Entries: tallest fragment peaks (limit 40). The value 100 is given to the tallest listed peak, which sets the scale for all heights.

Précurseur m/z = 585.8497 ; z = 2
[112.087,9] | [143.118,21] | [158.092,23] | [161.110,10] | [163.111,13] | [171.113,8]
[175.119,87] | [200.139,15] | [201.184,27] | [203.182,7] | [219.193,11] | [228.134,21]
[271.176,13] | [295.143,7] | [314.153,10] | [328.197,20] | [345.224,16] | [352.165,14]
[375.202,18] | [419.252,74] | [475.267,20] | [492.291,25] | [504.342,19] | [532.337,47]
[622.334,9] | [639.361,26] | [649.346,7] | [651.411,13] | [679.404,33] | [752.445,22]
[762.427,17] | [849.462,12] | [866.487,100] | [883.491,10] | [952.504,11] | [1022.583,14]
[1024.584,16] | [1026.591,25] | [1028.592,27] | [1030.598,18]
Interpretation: (itraq8)-NLFFGIR
Match confidence: 0.99
Elemental formula: C49[13C]7H87N14[15N]O12
Calculated mass: 1169.6864 Da
Intensity explained: 69%
Cleavages seen: 6 of 6
From protein: Transketolase (A0A172E6X7)
Protein's organism: Phaeodactylum tricornutum
Peak assignments:
866.487: b5-NH3
175.119: y1
419.252: b1
532.337: b2
679.404: b3
639.361: y5
492.291: y4
158.092: y1-NH3
752.445: y6
143.118: int GI-CO
475.267: y4-NH3
328.197: y3-NH3
504.342: a2
345.224: y3
352.165: int FFG
651.411: a3
271.176: y2-NH3
883.491: b5
112.087: R-NH3 immonium
622.334: y5-NH3
171.113: int GI
295.143: int FF

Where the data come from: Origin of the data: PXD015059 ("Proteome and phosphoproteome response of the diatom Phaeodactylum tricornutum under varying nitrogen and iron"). The analysed material came from Phaeodactylum tricornutum. Sample conditions: material: cells. The digestion used trypsin. Instrument of acquisition: LTQ Orbitrap Velos.